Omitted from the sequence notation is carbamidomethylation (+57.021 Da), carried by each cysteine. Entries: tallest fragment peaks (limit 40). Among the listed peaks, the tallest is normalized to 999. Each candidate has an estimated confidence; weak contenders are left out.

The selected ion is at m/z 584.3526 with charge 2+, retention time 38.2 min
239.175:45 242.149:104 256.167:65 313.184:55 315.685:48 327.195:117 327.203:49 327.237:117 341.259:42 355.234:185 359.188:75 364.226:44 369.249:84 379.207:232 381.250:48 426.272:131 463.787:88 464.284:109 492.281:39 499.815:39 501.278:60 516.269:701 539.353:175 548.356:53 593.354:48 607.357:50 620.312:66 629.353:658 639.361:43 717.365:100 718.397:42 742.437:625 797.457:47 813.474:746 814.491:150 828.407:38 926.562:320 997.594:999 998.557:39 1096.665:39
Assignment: AVAIALLHGFR (secure, 99%)
Modified residues: none; Molecular formula: C55H90N16O12; Calculated monoisotopic mass: 1166.6924 Da; Precursor mass error: -1.5 ppm; Explained intensity: 77%; Cleavages seen: 8 of 10; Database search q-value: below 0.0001; Source protein: N-methylhydantoinase HyuB (CCNA_02454, A0A0H3C9T9); Location: 154-164; Protein's organism: Caulobacter vibrioides; Observed mass: 1166.691 Da
Identified fragments:
239.175 45 unknown
242.149 104 b3
256.167 65 internal-AIA
313.184 55 unknown
315.685 48 unknown
327.195 117 unknown
327.203 49 unknown
327.237 117 unknown
341.259 42 unknown
355.234 185 b4
359.188 75 unknown
364.226 44 unknown
369.249 84 internal-AIAL
379.207 232 y3
381.250 48 unknown
426.272 131 b5
463.787 88 y8²⁺
464.284 109 unknown
492.281 39 unknown
499.815 39 unknown
501.278 60 unknown
516.269 701 y4
539.353 175 b6
548.356 53 unknown
593.354 48 unknown
607.357 50 unknown
620.312 66 unknown
629.353 658 y5
639.361 43 unknown
717.365 100 unknown
718.397 42 unknown
742.437 625 y6
797.457 47 unknown
813.474 746 y7
814.491 150 unknown
828.407 38 unknown
926.562 320 y8
997.594 999 y9
998.557 39 unknown
1096.665 39 y10

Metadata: The sample analysed here came from Caulobacter vibrioides NA1000. Experimental condition: strain: NA1000; material: whole cells. The peptides result from digestion with trypsin. MS/MS acquired on timsTOF Pro.